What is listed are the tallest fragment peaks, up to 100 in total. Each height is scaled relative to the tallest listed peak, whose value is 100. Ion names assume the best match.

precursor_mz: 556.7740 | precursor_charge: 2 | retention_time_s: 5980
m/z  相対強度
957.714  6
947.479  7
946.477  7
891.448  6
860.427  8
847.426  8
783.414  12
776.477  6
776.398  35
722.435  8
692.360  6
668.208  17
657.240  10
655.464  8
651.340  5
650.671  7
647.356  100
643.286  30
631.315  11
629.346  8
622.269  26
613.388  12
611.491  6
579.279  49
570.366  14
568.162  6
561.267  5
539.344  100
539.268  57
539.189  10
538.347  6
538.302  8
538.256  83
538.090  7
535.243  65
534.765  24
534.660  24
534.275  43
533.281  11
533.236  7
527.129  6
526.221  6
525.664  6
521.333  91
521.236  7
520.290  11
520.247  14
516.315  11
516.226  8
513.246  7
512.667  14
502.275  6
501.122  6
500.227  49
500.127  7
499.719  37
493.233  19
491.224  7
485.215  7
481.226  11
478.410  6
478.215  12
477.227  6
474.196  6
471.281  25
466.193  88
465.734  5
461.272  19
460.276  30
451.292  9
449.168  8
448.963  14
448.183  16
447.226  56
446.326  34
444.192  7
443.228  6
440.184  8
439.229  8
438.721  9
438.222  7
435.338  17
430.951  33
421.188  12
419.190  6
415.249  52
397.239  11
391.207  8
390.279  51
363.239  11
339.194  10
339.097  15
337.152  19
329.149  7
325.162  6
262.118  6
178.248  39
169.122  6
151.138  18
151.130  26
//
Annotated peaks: y3 +NGF 337.152 | y4 +E 466.193 | y5 +L 579.279 | y6 +L 692.360 | b3 +SFW 421.188 | b4 +L 534.275 | b5 +L 647.356 | b6 +E 776.398 | y4-18 448.183 | y4-17 449.168 | y5-18 561.267 | y7-18 860.427 | b5-18 629.346
What it could be:
- SFWLLENGF	secure, 99%
Modifications: none; Formula: C55H73N11O14; Calculated monoisotopic mass: 1111.5338 Da; Explained intensity: 21%; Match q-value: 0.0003; Measured neutral mass: 1111.533 Da

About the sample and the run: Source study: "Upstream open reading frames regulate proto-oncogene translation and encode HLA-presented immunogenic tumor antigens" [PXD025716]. Sample origin: Homo sapiens. Conditions of this sample: material: CD34-enriched hematopoietic progenitor cells from mobilized blood; clinical group: benign (no hematological malignancy); extract: HLA class I peptides (W6/32 immunoaffinity); method: nano-LC-MS/MS, Orbitrap Fusion Lumos, CID, positive. No protease was used to prepare these peptides. Fragmentation: CID.